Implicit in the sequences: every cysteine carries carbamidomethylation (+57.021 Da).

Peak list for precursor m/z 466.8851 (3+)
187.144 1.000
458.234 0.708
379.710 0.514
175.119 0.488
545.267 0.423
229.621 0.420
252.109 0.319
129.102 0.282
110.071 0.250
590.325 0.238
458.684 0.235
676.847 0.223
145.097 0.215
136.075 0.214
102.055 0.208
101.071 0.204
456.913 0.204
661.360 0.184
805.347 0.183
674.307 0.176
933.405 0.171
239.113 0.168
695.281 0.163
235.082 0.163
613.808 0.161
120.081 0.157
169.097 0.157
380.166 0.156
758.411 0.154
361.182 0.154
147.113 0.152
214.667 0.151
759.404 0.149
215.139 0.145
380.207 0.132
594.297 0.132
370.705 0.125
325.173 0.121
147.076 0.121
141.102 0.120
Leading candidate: TINHQMESPGER
Match confidence: very strong
Modified residues: none | Theoretical neutral mass: 1397.6358 Da | Error: -1.6 ppm | Protein: LIM and calponin homology domains-containing protein 1 (Limch1, Q3UH68) | Position in protein: 966-977
Labelled peaks: 101.071 [imm(Q)] | 102.055 [imm(E)] | 110.071 [imm(H)] | 175.119 [y1] | 187.144 [a2] | 215.139 [b2] | 229.621 [y4++] | 252.109 [int. NH] | 361.182 [y3] | 380.166 [int. NHQ] | 458.234 [y4] | 545.267 [y5] | 594.297 [b5] | 674.307 [y6] | 805.347 [y7] | 933.405 [y8]

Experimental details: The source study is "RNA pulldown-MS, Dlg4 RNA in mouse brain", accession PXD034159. This sample is of Mus musculus origin. Peptides were generated by digestion with trypsin. MS/MS acquired on Q Exactive HF.